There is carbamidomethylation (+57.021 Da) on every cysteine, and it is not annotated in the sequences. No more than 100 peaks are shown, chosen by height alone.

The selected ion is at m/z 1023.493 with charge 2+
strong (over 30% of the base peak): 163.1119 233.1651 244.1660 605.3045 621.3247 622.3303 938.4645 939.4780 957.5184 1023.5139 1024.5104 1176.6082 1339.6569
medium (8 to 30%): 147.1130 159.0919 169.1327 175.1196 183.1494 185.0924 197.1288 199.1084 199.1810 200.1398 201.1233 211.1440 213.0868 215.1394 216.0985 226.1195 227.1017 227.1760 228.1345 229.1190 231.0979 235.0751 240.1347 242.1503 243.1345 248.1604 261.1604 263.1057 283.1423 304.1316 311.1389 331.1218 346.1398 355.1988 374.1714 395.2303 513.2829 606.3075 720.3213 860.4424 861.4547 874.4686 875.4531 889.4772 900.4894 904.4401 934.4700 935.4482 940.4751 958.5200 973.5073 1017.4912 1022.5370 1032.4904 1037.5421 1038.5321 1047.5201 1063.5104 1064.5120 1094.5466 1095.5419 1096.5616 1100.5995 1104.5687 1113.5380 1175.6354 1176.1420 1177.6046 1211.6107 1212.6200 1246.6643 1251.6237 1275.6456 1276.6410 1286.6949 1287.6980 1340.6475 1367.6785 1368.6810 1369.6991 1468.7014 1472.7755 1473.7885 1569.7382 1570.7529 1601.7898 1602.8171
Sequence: ESFITEYLETLDPFEGR [high, 99%]
PTMs: none; Calculated mass: 2044.9630 Da; Bond coverage: 9 of 16
Peak labels: y1 at 175.1196 | b3-18 at 346.1398 | y5 at 605.3045 | y5 13C at 606.3075 | y6 at 720.3213 | y8 at 934.4700 | y9 at 1063.5104 | y9 13C at 1064.5120 | y10 at 1176.6082 | y10 13C at 1177.6046 | y11 at 1339.6569 | y12 at 1468.7014 | y13 at 1569.7382 | y13 13C at 1570.7529

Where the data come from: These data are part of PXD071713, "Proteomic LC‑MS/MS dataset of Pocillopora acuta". The sample derives from Pocillopora acuta. The sample: material: whole larvae (pool of 10); time: stage 4 settler. The enzyme used for digestion was trypsin. These are HCD spectra acquired on Q Exactive HF.